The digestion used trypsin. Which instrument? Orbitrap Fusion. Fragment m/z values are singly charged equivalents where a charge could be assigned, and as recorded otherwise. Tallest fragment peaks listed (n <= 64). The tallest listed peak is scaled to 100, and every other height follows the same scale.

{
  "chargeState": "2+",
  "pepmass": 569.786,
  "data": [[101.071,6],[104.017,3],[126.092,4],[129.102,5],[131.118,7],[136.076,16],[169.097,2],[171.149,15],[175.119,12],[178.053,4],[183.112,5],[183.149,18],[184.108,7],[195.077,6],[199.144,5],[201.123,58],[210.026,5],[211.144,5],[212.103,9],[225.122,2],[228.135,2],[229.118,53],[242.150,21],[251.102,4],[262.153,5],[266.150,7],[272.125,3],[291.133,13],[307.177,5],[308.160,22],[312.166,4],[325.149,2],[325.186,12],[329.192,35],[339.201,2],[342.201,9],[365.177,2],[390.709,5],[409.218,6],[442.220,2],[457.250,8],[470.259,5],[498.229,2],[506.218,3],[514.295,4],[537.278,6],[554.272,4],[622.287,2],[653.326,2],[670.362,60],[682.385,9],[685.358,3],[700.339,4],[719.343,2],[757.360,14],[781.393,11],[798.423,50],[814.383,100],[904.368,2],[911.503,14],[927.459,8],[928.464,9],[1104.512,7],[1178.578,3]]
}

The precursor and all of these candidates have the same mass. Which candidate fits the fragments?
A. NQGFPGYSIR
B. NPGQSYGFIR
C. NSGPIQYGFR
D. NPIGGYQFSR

Select D (NPIGGYQFSR). The number of matched b and y ions is 1 for A, 3 for B, 1 for C and 10 for D.

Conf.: 99%
Peaks accounted for:
ion	m/z
Q immonium	101.071
Y immonium	136.076
y1	175.119
a2	184.108
b2-NH3	195.077
b2	212.103
internal IGG	228.135
y2	262.153
b3-H2O	307.177
b3-NH3	308.160
b3	325.186
b4-NH3	365.177
y3	409.218
y4	537.278
y5	700.339
y6	757.360
y7	814.383
y8	927.459
y8 isotope	928.464